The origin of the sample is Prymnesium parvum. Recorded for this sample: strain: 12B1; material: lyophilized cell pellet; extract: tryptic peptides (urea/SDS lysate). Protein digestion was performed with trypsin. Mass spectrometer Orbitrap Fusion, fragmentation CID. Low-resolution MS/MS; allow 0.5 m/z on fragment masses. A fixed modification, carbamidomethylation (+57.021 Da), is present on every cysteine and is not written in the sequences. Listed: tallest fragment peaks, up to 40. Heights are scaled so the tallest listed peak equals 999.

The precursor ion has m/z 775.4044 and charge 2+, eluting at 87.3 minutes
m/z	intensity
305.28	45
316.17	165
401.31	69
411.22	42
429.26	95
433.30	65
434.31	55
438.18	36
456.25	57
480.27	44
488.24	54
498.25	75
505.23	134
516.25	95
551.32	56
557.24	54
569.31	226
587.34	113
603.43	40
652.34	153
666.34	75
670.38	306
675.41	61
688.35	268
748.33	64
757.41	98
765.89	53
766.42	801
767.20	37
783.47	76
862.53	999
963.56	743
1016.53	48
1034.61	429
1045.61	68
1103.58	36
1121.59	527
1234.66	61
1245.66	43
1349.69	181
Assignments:
y(3) +SAK 305.28
y(5) +AE 505.23
y(8) +PFI 862.53
y(9) +T 963.56
y(10) +A 1034.61
y(11) +S 1121.59
y(12) +L 1234.66
y(13) +D 1349.69
y(13)++ 675.41
b(3) +TVD 316.17
b(4) +L 429.26
b(5) +S 516.25
b(6) +A 587.34
b(7) +T 688.35
b(10) +PFI 1045.61
b(12) +AE 1245.66
y(7)-NH3 748.33
y(10)-H2O 1016.53
y(11)-H2O 1103.58
y(13)-H2O++ 666.34
b(4)-H2O 411.22
b(5)-H2O 498.25
b(6)-H2O 569.31
b(7)-H2O 670.38
a(4) 401.31
a(8) 757.41
p-H2O++ 766.42
Proposed peptide: TVDLSATPFIAESAK
Confidence in the match: almost certain, 99%
Formula: C69H112N16O24 | Theoretical neutral mass: 1548.8035 Da | Bonds covered: 8 of 14 | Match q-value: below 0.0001 | Species: Prymnesium parvum | Observed mass: 1548.794 Da | Order not shown by the fragments: T1-V2, P8-I10, A11-E12, S13-K15